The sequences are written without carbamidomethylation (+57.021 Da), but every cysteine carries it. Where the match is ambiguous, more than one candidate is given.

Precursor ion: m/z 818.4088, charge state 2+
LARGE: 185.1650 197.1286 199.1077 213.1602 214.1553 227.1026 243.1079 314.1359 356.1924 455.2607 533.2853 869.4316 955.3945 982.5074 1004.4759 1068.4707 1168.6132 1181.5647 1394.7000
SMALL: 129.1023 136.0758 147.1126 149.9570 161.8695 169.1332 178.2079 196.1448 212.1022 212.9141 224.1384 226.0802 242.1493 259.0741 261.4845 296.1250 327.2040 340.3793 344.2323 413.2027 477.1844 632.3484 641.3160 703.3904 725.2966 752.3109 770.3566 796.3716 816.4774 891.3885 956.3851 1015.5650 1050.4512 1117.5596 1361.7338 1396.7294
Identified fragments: {"147.11": "y1+ +K", "725.30": "y7+", "955.39": "y9+ +TE", "1068.47": "y10+ +L", "1181.56": "y11+ +I", "213.16": "b2+ +VI", "327.20": "b3+ +N", "455.26": "b4+ +Q", "129.10": "y1-H2O+", "891.39": "y9-CH4SO+", "1004.48": "y10-CH4SO+", "1050.45": "y10-H2O+", "1117.56": "y11-CH4SO+", "185.17": "a2+", "356.19": "internal INQ"}
Candidate: VINQILTEM[Oxidation]DGMGAK - 0.55 / VINQILTEMDGM[Oxidation]GAK - 0.45
The fragments leave the site open.
Observed mass: 1634.803 Da

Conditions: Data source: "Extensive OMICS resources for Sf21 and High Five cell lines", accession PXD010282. Species in the dataset: Spodoptera frugiperda and Trichoplusia ni. Experimental condition: strain: High Five; material: cells; extract: tryptic peptides, high pH reversed-phase prefractionated; method: MaxQuant Andromeda peak list, HCD FTMS. Digestion enzyme: trypsin. These are deconvoluted peaks, so an ion of higher charge, the precursor included, can appear at its 1+ m/z.